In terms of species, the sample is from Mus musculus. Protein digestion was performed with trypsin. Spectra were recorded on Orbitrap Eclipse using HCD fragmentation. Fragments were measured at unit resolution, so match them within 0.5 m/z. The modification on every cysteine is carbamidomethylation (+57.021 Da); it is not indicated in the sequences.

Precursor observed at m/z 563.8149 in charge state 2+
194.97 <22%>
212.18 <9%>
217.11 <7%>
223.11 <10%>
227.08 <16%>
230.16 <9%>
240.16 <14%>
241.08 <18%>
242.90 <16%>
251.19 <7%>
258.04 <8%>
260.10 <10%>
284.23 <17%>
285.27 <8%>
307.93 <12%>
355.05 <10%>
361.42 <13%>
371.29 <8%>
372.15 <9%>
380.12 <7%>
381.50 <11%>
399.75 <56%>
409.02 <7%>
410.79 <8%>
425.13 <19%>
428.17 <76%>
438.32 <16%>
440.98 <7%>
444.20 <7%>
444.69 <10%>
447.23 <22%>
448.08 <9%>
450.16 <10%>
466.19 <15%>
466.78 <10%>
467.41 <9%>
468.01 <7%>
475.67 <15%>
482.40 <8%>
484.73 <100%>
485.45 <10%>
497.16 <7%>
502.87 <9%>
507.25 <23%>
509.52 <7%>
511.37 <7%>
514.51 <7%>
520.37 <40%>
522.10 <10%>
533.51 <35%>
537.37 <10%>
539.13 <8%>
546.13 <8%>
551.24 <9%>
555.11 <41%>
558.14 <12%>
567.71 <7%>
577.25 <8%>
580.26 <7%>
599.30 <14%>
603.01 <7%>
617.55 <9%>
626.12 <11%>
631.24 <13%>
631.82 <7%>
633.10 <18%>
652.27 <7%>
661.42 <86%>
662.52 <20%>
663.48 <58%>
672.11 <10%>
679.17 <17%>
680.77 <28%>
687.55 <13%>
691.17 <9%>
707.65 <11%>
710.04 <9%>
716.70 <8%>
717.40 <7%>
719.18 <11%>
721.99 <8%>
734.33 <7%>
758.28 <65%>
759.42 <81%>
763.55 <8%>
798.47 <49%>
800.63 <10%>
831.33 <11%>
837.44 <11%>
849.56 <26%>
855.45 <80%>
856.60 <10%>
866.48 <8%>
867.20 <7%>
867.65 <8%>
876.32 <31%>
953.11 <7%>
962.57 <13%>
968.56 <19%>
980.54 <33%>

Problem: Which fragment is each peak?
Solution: {"260.10": "y2 +IK", "661.42": "y6", "798.47": "y7 +H", "399.75": "y7^2", "855.45": "y8 +G", "428.17": "y8^2", "968.56": "y9 +L", "484.73": "y9^2", "520.37": "y10^2 +A", "466.19": "b5", "980.54": "b10", "837.44": "y8-18", "962.57": "b10-18", "555.11": "p-18^2", "662.52": "y6 iso1", "856.60": "y8 iso1"}

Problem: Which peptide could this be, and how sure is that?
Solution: SALGHVNSTIK
Chance of being right: 0.98

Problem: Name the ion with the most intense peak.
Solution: At m/z 484.73 the ion is y9^2, which denotes the last 9 residues (LGHVNSTIK), charge 2+.

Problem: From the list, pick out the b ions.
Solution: b5 and b10.

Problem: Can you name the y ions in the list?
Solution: y2, y6, y7, y8, y9 and y10.

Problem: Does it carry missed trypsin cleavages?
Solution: Missed sites: 0.